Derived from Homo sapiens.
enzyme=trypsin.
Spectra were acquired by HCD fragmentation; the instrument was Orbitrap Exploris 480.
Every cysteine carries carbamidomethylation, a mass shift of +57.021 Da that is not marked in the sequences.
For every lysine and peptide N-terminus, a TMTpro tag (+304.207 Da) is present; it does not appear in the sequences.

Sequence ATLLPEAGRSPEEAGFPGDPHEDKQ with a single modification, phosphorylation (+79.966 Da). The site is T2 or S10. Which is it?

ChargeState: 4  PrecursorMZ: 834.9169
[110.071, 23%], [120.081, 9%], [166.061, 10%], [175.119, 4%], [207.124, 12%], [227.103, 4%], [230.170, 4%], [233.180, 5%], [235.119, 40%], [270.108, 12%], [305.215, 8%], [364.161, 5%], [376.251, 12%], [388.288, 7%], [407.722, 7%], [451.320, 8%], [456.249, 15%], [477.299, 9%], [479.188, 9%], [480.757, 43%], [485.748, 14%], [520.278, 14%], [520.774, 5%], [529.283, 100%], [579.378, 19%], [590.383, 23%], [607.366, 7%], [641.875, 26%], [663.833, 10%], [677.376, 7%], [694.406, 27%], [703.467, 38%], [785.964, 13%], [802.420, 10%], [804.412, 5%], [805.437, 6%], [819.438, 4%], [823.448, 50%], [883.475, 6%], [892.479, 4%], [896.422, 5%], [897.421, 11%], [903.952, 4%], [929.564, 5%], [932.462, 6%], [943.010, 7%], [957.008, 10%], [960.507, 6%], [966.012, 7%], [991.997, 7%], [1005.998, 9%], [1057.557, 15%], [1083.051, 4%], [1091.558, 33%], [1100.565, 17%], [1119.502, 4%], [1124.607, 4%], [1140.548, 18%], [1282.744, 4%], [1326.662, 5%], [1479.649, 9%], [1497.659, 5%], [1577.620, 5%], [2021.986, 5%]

The answer is S10, corresponding to ATLLPEAGRS[Phospho]PEEAGFPGDPHEDKQ. Judged by b2 at 477.299, b3 at 590.383 and b4 at 703.467, the fit is to S10 and not to T2.

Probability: 99%
Marked peaks: immonium H (110.071); immonium F (120.081); internal-PH-CO (207.124); internal-PE (227.103); internal-PH (235.119); internal-PGD (270.108); whole tag (305.215); internal-PHE (364.161); b1 (376.251); b2 (477.299); internal-DPHE (479.188); y5^2 (480.757); y6-H2O^2 (520.278); y6-NH3^2 (520.774); y6^2 (529.283); y2 (579.378); b3 (590.383); b9^2 (607.366); b10-H3PO4^2 (641.875); y9^2 (663.833); y3-NH3 (677.376); y3 (694.406); b4 (703.467); y4-H2O (805.437); b13-H3PO4^2 (819.438); y4 (823.448); b15-H3PO4^2 (883.475); b14^2 (903.952); b6 (929.564); b15^2 (932.462); b16-H3PO4^2 (957.008); y5 (960.507); b16^2 (1005.998); y6 (1057.557); b19-H3PO4^2 (1091.558); b19^2 (1140.548); b10-H3PO4 (1282.744); y9 (1326.662)